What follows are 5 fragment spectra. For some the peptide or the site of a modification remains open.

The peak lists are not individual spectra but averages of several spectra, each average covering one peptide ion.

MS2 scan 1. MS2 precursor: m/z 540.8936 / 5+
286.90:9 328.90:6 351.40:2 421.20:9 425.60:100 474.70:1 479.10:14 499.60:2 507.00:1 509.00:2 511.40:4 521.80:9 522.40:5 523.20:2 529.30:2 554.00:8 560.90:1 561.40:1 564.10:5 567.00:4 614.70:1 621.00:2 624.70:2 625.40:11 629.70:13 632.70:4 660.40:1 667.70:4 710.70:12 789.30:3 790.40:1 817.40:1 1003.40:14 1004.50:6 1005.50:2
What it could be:
#1 SVTSREEVDVRREDLVEEIKRR, probability 90%
Share of listed intensity explained: 31% | Bond coverage: 6 of 21 | Protein: Histidine--tRNA ligase, cytoplasmic (HARS1, P12081)
Fragment matches:
| m/z | ion |
|---|---|
| 286.90 | y4^2 |
| 351.40 | y5^2 |
| 521.80 | y8^2 |
| 554.00 | b14^3 |
| 567.00 | y13^3 |
| 629.70 | b11^2 |
| 710.70 | b18^3 |
| 789.30 | b7 |
| 790.40 | b7+i |
| 1003.40 | b9 |
| 1004.50 | b9+i |

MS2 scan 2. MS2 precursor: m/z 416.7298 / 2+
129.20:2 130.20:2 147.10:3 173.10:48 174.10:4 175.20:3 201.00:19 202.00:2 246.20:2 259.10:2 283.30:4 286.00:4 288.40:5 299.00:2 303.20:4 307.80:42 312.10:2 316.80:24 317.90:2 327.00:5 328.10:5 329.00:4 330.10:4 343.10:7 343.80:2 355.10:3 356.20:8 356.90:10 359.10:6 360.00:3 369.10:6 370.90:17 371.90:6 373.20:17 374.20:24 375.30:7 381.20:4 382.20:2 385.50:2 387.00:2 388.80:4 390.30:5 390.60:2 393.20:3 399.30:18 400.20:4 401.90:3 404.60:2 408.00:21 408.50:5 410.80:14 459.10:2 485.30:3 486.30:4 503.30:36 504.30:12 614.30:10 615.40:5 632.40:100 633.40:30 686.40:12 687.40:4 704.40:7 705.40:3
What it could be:
#1 SLEEARK, probability 99%
Share of listed intensity explained: 69% | Bond coverage: 6 of 6
Fragment matches:
| m/z | ion |
|---|---|
| 147.10 | y1 |
| 173.10 | a2 |
| 201.00 | b2 |
| 303.20 | y2 |
| 307.80 | y5-18^2 |
| 316.80 | y5^2 |
| 330.10 | b3 |
| 356.20 | y3-18 |
| 373.20 | y6^2 |
| 374.20 | y3 |
| 375.30 | y3+i |
| 408.00 | precursor-18^2 |
| 459.10 | b4 |
| 485.30 | y4-18 |
| 486.30 | y4-17 |
| 503.30 | y4 |
| 504.30 | y4+i |
| 614.30 | y5-18 |
| 632.40 | y5 |
| 633.40 | y5+i |
| 686.40 | b6 |
| 687.40 | b6+i |

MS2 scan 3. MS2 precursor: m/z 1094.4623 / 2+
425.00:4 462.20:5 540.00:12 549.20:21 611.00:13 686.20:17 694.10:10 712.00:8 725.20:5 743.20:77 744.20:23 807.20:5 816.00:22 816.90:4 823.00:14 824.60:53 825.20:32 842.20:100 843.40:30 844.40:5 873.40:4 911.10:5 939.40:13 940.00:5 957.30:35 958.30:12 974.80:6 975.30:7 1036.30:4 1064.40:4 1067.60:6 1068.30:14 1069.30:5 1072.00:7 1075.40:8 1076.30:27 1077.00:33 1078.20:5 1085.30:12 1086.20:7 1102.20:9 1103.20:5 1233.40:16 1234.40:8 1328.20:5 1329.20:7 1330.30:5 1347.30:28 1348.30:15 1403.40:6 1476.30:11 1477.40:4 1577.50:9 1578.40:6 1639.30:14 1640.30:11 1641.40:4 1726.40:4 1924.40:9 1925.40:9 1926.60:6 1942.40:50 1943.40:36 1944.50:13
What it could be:
#1 E(pyro)QAGGDATENFEDVGHSTDAR, probability 99%
Share of listed intensity explained: 72% | Bond coverage: 16 of 20 | Protein: Cytochrome b5 (CYB5A, P00167)
Fragment matches:
| m/z | ion |
|---|---|
| 425.00 | b5 |
| 462.20 | y4 |
| 540.00 | b6 |
| 549.20 | y5 |
| 611.00 | b7 |
| 686.20 | y6 |
| 694.10 | b8-18 |
| 712.00 | b8 |
| 725.20 | y7-18 |
| 743.20 | y7 |
| 744.20 | y7+i |
| 823.00 | b9-18 |
| 824.60 | y15^2 |
| 842.20 | y8 |
| 873.40 | y16-18^2 |
| 939.40 | y18^2 |
| 957.30 | y9 |
| 958.30 | y9+i |
| 974.80 | y19^2 |
| 1068.30 | y10-18 |
| 1102.20 | b11 |
| 1103.20 | b11+i |
| 1233.40 | y11 |
| 1234.40 | y11+i |
| 1328.20 | b13-18 |
| 1347.30 | y12 |
| 1348.30 | y12+i |
| 1476.30 | y13 |
| 1477.40 | y13+i |
| 1577.50 | y14 |
| 1578.40 | y14+i |
| 1639.30 | b16 |
| 1640.30 | b16+i |
| 1726.40 | b17 |
| 1924.40 | b19-18 |
| 1925.40 | b19-18+i |
| 1942.40 | b19 |
| 1943.40 | b19+i |

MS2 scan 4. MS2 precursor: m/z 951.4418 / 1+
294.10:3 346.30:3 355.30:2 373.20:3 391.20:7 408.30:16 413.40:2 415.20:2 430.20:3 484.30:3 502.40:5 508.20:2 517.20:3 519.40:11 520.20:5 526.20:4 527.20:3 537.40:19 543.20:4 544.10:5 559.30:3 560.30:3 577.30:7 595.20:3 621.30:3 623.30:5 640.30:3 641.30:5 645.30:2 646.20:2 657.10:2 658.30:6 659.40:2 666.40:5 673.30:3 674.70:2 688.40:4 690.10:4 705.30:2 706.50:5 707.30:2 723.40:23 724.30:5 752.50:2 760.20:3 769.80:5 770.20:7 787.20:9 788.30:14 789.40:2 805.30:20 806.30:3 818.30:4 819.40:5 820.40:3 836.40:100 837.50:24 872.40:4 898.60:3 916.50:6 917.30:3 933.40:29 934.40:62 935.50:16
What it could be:
#1 DLGEENFK, probability 99%
Share of listed intensity explained: 58% | Bond coverage: 5 of 7 | Protein: Albumin (ALB, P02768)
Fragment matches:
| m/z | ion |
|---|---|
| 408.30 | y3 |
| 519.40 | y4-18 |
| 537.40 | y4 |
| 723.40 | y6 |
| 724.30 | y6+i |
| 805.30 | b7 |
| 806.30 | b7+i |
| 836.40 | y7 |
| 837.50 | y7+i |
| 933.40 | precursor-18 |
| 934.40 | precursor-17 |

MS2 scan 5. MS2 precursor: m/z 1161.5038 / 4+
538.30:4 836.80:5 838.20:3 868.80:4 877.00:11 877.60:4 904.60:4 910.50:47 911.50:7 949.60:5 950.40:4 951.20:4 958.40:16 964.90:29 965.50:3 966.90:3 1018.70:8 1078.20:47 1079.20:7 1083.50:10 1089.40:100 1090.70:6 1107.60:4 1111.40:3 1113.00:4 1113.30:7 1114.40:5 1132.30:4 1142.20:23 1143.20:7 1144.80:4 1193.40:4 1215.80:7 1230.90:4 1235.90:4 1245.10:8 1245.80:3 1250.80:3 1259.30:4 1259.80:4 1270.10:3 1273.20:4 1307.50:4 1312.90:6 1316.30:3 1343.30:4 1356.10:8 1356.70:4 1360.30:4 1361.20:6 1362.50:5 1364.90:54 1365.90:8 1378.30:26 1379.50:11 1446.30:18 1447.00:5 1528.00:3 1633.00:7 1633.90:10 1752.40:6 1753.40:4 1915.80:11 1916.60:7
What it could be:
#1 DGPMC(cam)M(ox)QDNQGGAPNYYPNSFGAPEQQPSALEHSIQYSGEVR, probability 50%
#2 DGPM(ox)C(cam)MQDNQGGAPNYYPNSFGAPEQQPSALEHSIQYSGEVR, probability 40%
Localization is not certain.
Protein: Catalase (CAT, P04040)
Fragment matches, taking the likeliest candidate:
| m/z | ion |
|---|---|
| 877.00 | b16^2 |
| 910.50 | y25^3 |
| 958.40 | b17^2 |
| 964.90 | y17^2 or y26^3 |
| 1078.20 | y19^2 |
| 1089.40 | y29^3 |
| 1142.20 | y21^2 |
| 1193.40 | b10 |
| 1215.80 | y22^2 |
| 1245.10 | b23^2 |
| 1259.30 | y23^2 |
| 1307.50 | b12 |
| 1316.30 | y24^2 |
| 1364.90 | y25^2 |
| 1378.30 | b13 |
| 1379.50 | b13+i |
| 1446.30 | y26^2 |
| 1528.00 | y27^2 |
| 1915.80 | b17 |

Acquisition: Organism(s): Homo sapiens. Fragmentation used: CID. Fragments were measured at unit resolution, so match them within 0.5 m/z.